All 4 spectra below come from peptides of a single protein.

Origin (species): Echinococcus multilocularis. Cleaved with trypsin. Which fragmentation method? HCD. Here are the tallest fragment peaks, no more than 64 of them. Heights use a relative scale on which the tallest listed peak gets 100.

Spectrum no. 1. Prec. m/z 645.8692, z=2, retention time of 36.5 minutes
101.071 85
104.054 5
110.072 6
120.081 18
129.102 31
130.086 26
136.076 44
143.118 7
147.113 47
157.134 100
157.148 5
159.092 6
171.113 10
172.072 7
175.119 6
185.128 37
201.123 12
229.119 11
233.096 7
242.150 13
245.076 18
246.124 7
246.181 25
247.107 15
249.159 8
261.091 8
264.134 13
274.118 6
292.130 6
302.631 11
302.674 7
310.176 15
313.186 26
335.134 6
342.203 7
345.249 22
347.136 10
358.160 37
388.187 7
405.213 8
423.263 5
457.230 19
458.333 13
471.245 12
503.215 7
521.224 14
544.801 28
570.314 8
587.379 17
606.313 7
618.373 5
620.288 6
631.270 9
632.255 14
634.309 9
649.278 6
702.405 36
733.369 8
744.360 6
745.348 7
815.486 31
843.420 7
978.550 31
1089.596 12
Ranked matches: {"ALQYLDEIVVK": "confident, 99%"}
What each peak is: 101.071 Q immonium, 129.102 y1-H2O, 130.086 y1-NH3, 136.076 Y immonium, 147.113 y1, 157.134 a2, 185.128 b2, 201.123 internal LD-CO, 229.119 internal LD, 242.150 internal LQ, 245.076 internal DE, 246.181 y2, 264.134 internal QY-CO, 292.130 internal QY, 313.186 b3, 342.203 internal EIV, 345.249 y3, 358.160 internal LDE, 405.213 internal LQY, 457.230 internal DEIV, 458.333 y4, 471.245 internal LDEI, 521.224 internal YLDE, 544.801 y9-H2O^2, 587.379 y5, 702.405 y6, 815.486 y7, 978.550 y8

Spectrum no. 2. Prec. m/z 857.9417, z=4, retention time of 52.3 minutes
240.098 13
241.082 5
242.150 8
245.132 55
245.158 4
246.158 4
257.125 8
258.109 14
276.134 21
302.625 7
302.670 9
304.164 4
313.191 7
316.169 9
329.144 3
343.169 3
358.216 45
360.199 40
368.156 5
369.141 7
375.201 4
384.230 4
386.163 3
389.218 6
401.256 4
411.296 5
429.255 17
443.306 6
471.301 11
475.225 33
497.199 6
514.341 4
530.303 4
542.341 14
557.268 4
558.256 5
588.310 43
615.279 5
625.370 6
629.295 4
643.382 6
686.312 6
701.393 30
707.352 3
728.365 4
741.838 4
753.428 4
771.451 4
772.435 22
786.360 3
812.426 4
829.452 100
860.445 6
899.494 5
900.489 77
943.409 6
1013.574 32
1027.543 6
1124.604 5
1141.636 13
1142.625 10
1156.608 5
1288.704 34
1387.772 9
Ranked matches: {"MLILATQQQEQEAGDGTNLVFQLAGALLDNAR": "confident, 99%"}
What each peak is: 240.098 internal QE-H2O, 242.150 internal QL, 245.132 b2, 246.158 y2, 257.125 internal QQ, 258.109 internal QE, 276.134 internal FQ, 329.144 internal QEA, 343.169 y3-NH3, 358.216 b3, 360.199 y3, 375.201 internal VFQ, 389.218 internal FQL, 411.296 internal LILA, 443.306 a4, 471.301 b4, 475.225 y4, 514.341 a5, 542.341 b5, 588.310 y5, 625.370 b6-H2O, 643.382 b6, 701.393 y6, 753.428 b7-H2O, 771.451 b7, 772.435 y7, 812.426 y8-NH3, 829.452 y8, 899.494 b8, 900.489 y9, 1013.574 y10, 1027.543 b9, 1124.604 y11-NH3, 1141.636 y11, 1156.608 b10, 1288.704 y12, 1387.772 y13

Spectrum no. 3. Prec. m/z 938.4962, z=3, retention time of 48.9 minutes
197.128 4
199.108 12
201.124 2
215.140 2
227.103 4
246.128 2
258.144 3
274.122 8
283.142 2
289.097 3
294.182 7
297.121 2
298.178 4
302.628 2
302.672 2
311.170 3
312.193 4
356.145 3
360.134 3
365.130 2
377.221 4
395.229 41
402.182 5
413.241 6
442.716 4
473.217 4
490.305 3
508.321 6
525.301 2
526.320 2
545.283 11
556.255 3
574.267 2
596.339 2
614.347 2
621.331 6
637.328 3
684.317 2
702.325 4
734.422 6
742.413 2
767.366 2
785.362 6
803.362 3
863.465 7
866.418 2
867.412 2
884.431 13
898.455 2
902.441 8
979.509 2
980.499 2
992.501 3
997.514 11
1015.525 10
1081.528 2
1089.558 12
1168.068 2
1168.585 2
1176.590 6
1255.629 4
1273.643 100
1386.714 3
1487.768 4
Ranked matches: {"LC[+57.0215]QATGATVLPTLTIPSPEELGFIER": "confident, 99%"}
What each peak is: 197.128 internal TL-H2O, 199.108 internal PT, 201.124 internal TV, 215.140 internal TL, 227.103 internal PE, 246.128 a2, 274.122 b2, 289.097 internal C[+57.0215]Q, 294.182 internal LPT-H2O, 298.178 internal IPS, 311.170 y5^2, 312.193 internal LPT, 356.145 internal PEE, 360.134 internal C[+57.0215]QA, 395.229 internal IPSP, 402.182 b3, 413.241 internal PTLT, 473.217 b4, 526.320 internal PTLTI, 545.283 y9^2, 556.255 b5-H2O, 574.267 b5, 621.331 y5, 637.328 y11^2, 684.317 b7-H2O, 702.325 b7, 734.422 y6, 785.362 b8-H2O, 803.362 b8, 863.465 y7, 884.431 b9-H2O, 902.441 b9, 992.501 y8, 997.514 b10-H2O, 1015.525 b10, 1089.558 y9, 1176.590 y10, 1255.629 y11-H2O, 1273.643 y11, 1386.714 y12, 1487.768 y13

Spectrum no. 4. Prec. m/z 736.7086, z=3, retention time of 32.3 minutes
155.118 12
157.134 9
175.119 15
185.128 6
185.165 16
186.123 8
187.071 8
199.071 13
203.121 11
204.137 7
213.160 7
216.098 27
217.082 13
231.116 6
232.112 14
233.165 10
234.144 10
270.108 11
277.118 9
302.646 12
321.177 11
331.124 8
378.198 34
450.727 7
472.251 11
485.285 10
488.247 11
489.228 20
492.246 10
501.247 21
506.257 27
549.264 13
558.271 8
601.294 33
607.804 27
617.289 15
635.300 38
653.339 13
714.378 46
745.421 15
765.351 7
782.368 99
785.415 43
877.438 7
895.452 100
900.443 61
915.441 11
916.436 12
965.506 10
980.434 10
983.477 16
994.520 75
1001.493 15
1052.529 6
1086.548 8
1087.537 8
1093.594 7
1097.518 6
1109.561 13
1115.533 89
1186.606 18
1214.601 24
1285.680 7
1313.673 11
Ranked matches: {"VRTDEIADTNVVIFEQGSSK": "confident, 99%"}
What each peak is: 157.134 internal IA-CO, 185.128 internal IA, 185.165 internal VI-CO, 187.071 internal AD, 199.071 internal TD-H2O, 213.160 internal VI, 216.098 internal TN, 217.082 internal TD, 234.144 y2, 277.118 internal FE, 321.177 y3, 331.124 internal DTN, 378.198 y4, 450.727 b8^2, 472.251 b4, 488.247 y5-H2O, 489.228 y5-NH3, 492.246 b9-H2O^2, 501.247 b9^2, 506.257 y5, 549.264 b10-H2O^2, 558.271 b10^2, 601.294 b5, 607.804 b11^2, 617.289 y6-H2O, 635.300 y6, 714.378 b6, 782.368 y7, 785.415 b7, 877.438 y8-H2O, 895.452 y8, 900.443 b8, 983.477 b9-H2O, 994.520 y9, 1001.493 b9, 1087.537 a10, 1093.594 y10, 1097.518 b10-H2O, 1115.533 b10, 1186.606 a11, 1214.601 b11, 1285.680 a12, 1313.673 b12

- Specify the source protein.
  T-complex protein 1 subunit theta (EmuJ_000683800, A0A068YAT9).

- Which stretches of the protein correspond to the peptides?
  MLILATQQQEQEAGDGTNLVFQLAGALLDNAR (85-116), ALQYLDEIVVK (139-149), LCQATGATVLPTLTIPSPEELGFIER (324-349), VRTDEIADTNVVIFEQGSSK (350-369).

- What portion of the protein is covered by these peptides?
  16% of the sequence (89 out of 545 residues).